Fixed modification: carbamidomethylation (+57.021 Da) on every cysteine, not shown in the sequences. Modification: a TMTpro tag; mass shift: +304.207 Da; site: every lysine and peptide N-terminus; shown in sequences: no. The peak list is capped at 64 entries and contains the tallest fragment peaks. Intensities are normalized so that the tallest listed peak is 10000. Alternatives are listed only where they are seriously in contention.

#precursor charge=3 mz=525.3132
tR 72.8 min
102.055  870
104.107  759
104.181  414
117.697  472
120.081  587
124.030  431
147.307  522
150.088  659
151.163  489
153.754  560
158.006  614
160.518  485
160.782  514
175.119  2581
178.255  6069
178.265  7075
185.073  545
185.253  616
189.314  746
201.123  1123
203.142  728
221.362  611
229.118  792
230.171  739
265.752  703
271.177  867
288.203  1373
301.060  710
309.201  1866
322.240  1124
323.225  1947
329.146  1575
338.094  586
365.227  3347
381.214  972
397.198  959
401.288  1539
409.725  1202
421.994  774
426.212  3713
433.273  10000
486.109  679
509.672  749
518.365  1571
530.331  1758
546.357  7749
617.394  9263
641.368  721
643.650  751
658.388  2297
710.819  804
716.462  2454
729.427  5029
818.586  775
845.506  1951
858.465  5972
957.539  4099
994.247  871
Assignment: QIAVEAQEILR
Conf.: firm
Chemical formula: C63[13C]7H121N17[15N]2O21
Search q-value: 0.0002
Observed mass: 1572.918 Da
Stretches of unproven order: none
Peak annotations: 175.12 [y1]; 288.20 [y2]; 401.29 [y3]; 530.33 [y4]; 658.39 [y5]; 729.43 [y6]; 858.47 [y7]; 957.54 [y8]; 433.27 [b1]; 546.36 [b2]; 617.39 [b3]; 716.46 [b4]; 845.51 [b5]; 271.18 [y2-NH3]; 641.37 [y5-NH3]; 518.37 [a2]; 201.12 [int(VE-CO)]; 229.12 [int(VE)]; 329.15 [int(EAQ)]; 102.06 [Imm-E]

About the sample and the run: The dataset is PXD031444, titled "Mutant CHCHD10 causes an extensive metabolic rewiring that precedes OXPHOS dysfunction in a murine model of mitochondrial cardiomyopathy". Sample organism: Mus musculus. Sample conditions: material: heart. Digestion was done with trypsin. MS instrument: Orbitrap Fusion Lumos | fragmentation: HCD.